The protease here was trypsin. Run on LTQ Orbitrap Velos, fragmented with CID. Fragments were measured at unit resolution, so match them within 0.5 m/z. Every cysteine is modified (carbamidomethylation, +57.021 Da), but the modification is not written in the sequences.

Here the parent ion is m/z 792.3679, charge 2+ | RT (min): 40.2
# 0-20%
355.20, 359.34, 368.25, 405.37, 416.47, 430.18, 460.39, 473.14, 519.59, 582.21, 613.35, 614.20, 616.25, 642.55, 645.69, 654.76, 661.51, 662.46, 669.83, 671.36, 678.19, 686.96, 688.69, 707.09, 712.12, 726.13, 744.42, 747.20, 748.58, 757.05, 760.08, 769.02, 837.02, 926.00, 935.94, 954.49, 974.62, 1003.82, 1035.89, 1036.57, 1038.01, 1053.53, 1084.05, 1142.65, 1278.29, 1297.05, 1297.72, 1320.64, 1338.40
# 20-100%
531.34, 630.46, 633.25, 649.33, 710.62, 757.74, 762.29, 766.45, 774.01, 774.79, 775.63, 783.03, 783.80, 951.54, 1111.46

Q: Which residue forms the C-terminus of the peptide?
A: It is arginine (R).

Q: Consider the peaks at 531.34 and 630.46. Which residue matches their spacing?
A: With a residue mass of 99.07, valine (V) matches the gap of 99.12.

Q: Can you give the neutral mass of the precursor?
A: 1582.721 Da, from (m/z − 1.00728) × 2.

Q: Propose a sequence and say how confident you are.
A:
1) GNDWCGTYVATIAR (99%)

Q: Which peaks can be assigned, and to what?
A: 951.54 y9; 1111.46 y10; 633.25 b5; 630.46 y6; 649.33 y11^2; 531.34 y5; 359.34 y3; 1053.53 b9; 1297.72 y11; 460.39 y4; 954.49 b8; 473.14 b4; 616.25 b5-17; 662.46 a6; 1320.64 b12-18; 707.09 y12^2